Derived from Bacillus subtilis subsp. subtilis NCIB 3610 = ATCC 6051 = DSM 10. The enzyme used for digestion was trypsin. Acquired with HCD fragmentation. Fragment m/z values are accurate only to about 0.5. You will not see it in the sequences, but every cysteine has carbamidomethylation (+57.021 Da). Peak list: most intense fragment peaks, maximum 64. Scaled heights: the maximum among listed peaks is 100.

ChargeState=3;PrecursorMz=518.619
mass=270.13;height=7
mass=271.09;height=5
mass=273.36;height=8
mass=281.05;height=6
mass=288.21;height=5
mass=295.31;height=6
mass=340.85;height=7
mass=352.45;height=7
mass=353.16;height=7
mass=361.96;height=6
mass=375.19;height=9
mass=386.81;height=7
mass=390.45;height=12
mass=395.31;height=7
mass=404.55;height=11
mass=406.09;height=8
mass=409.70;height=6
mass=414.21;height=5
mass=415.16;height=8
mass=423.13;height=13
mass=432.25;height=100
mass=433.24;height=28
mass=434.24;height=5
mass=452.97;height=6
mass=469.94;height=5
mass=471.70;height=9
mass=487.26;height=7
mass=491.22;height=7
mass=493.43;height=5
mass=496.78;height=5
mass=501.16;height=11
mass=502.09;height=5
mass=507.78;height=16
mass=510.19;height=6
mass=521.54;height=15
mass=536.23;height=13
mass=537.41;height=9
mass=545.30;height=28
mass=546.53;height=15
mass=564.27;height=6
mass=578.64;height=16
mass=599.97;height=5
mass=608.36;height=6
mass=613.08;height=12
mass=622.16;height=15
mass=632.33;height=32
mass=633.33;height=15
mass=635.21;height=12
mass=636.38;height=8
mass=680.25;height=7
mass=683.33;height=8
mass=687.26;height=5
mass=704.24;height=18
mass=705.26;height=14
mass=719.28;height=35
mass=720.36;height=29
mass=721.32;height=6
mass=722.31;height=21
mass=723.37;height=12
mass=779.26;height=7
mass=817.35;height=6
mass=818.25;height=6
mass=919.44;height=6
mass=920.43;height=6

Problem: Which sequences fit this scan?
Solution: NGGGHIVSISSLGSIR
Probability correct: 99%

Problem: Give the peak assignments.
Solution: 270.13 [y2-H2O], 288.21 [y2], 375.19 [y3], 406.09 [b5-NH3], 414.21 [y4-H2O], 415.16 [y4-NH3], 423.13 [b5], 432.25 [y4], 433.24 [y4 iso1], 536.23 [b6], 545.30 [y5], 632.33 [y6], 633.33 [y6 iso1], 635.21 [b7 or y12²⁺], 719.28 [y7], 722.31 [b8], 723.37 [b8 iso1], 817.35 [b9-H2O], 919.44 [y9]

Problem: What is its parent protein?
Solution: Enoyl-[acyl-carrier-protein] reductase [NADPH] FabL (fabL, P71079), residues 131 to 146.